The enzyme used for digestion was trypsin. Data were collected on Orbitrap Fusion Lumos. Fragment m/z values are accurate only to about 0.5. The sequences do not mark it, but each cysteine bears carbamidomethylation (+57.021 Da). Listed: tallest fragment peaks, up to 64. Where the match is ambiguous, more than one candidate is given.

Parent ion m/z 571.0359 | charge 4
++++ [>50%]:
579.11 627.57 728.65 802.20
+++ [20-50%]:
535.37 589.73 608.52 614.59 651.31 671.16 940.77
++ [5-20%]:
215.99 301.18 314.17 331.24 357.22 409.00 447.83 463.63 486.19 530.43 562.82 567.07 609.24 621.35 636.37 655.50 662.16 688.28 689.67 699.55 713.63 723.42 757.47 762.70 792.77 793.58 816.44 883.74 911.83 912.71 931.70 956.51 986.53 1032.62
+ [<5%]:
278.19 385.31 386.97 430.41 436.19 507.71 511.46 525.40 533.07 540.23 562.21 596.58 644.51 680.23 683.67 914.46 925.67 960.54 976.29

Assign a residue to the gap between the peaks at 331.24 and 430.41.
The peaks are 99.17 apart, matching valine (V) with residue mass 99.07.

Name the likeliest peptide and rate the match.
TNDAGGYFDLAPKDLASDVRR (confidence 99%)

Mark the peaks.
215.99 is b2 or y3^2, 331.24 is y2, 409.00 is y7^2, 430.41 is y3, 447.83 is y12^3, 535.37 is y14^3, 579.11 is y10^2, 589.73 is y15^3, 608.52 is y16^3, 614.59 is y11^2, 627.57 is y17^3, 651.31 is y18^3 or a7, 671.16 is y12^2, 689.67 is y19^3, 728.65 is y13^2, 802.20 is y14^2, 816.44 is y7, 883.74 is y15^2, 911.83 is y16^2, 914.46 is y8-NH3, 940.77 is y17^2

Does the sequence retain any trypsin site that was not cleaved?
2 skipped, after K13 and R20.

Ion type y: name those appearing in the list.
y2, y3, y7, y10, y11, y12, y13, y14, y15, y16, y17 and y19.